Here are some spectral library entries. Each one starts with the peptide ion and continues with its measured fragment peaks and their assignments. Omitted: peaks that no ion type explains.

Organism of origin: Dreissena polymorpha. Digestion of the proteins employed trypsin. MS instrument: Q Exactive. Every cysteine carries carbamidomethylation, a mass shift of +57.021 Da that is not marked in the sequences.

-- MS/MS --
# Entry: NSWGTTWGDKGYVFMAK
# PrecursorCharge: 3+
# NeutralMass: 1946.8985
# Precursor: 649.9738
136.076 [29] = imm. Y
147.113 [36] = y1
159.092 [100] = imm. W
174.088 [34] = a2
200.140 [10] = y2-18
201.123 [11] = y2-17
202.083 [23] = b2
218.150 [32] = y2
349.192 [18] = y3
388.162 [6] = b3
496.263 [18] = y4
595.320 [11] = y5
701.849 [10] = y12^2
780.879 [24] = y14^2
815.413 [17] = y7
943.496 [12] = y8
1115.559 [28] = y10
1301.628 [11] = y11
Est. probability: 99%

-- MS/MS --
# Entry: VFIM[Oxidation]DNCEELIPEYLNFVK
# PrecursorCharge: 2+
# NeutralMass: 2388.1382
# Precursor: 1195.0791
219.150 [9] = a2
227.104 [7] = PE internal
228.134 [3] = LN internal
246.181 [4] = y2
247.144 [17] = b2
360.230 [7] = b3
376.154 [4] = IM[Oxidation]D internal
377.112 [4] = M[Oxidation]DN internal
390.165 [8] = PEY internal
393.250 [5] = y3
408.194 [4] = FIM[Oxidation] internal
503.248 [5] = IPEY internal
507.295 [12] = y4
617.291 [10] = PEYLN internal
620.380 [6] = y5
719.313 [6] = b6-17
764.359 [13] = PEYLNF internal
783.443 [10] = y6
992.505 [7] = y8-17
1009.536 [100] = y8
1122.625 [15] = y9
1235.691 [7] = y10
1267.546 [4] = b10
1364.730 [6] = y11
1365.735 [6] = y11 M+1
1493.777 [5] = y12
1653.809 [4] = y13
1654.813 [5] = y13 M+1
1767.846 [3] = y14
1882.898 [4] = y15
Est. probability: 99%

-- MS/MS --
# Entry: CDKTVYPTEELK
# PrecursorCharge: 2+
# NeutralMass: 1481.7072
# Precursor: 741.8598
129.102 [100] = y1-18
130.086 [18] = y1-17
133.043 [7] = a1
136.076 [63] = imm. Y
147.113 [27] = y1
260.197 [14] = y2
276.065 [6] = b2
404.164 [5] = b3
457.191 [7] = PTEE internal
505.209 [5] = b4
570.276 [5] = PTEEL internal
586.269 [5] = b5-18
604.276 [7] = b5
699.352 [7] = y6-17
716.385 [39] = y6
733.350 [7] = precursor-17^2
767.335 [8] = b6
879.437 [31] = y7
978.513 [12] = y8
1079.565 [26] = y9
Est. probability: 99%

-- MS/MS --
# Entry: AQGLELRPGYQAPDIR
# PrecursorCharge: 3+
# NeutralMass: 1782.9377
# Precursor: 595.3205
136.076 [9] = imm. Y
143.118 [4] = GL-28 internal
155.082 [4] = PG internal
158.092 [2] = y1-17
171.113 [3] = GL internal
172.108 [2] = a2
175.119 [19] = y1
183.076 [16] = b2-17
200.103 [18] = b2
213.087 [3] = PD internal
215.139 [5] = LE-28 internal
240.097 [4] = b3-17
243.134 [2] = LE internal
250.644 [2] = y4^2
257.124 [9] = b3
271.176 [4] = y2-17
288.203 [100] = y2
300.156 [3] = GLE internal
326.172 [2] = PDI internal
483.256 [2] = y4-17
500.286 [5] = y4
571.321 [4] = y5
586.810 [3] = y10^2
643.353 [9] = y11^2
699.372 [3] = y6
707.876 [8] = y12^2
764.420 [5] = y13^2
792.928 [29] = y14^2
848.443 [6] = y15-17^2
998.506 [9] = y9-18
1016.518 [14] = y9
1057.577 [3] = a10
1085.582 [3] = b10
Est. probability: 99%

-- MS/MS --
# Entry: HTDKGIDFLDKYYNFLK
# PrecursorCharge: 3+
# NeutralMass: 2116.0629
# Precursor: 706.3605
147.113 [100] = y1
239.114 [71] = b2
260.196 [72] = y2
407.264 [34] = y3
684.373 [42] = y5
749.357 [36] = b7-18
767.370 [67] = b7
847.437 [80] = y6
975.532 [39] = y7
1090.555 [69] = y8
1203.651 [16] = y9
Est. probability: 99%

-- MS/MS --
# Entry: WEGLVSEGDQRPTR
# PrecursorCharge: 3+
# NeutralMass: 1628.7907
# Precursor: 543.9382
143.118 [10] = GL-28 internal
158.091 [3] = y1-17
159.078 [4] = EG-28 internal
159.092 [57] = imm. W
171.112 [10] = GL internal
175.119 [20] = y1
187.070 [3] = EG internal
189.086 [5] = SE-28 internal
217.081 [4] = SE internal
288.133 [13] = a2
300.156 [5] = EGL internal
316.129 [6] = b2
320.187 [5] = y5-18^2
320.683 [9] = y5-17^2
329.193 [100] = y5^2
373.148 [4] = b3
373.221 [19] = y3
415.215 [21] = y7^2
479.734 [4] = y8^2
523.254 [19] = y9^2
572.789 [29] = y10^2
629.335 [11] = y11^2
640.355 [9] = y5-17
648.833 [5] = y12-18^2
657.383 [11] = y5
657.841 [64] = y12^2
713.354 [15] = y13-18^2
722.361 [36] = y13^2
812.396 [14] = y7-17
941.444 [4] = y8-17
1028.470 [18] = y9-17
1045.500 [5] = y9
1127.548 [3] = y10-17
Est. probability: 99%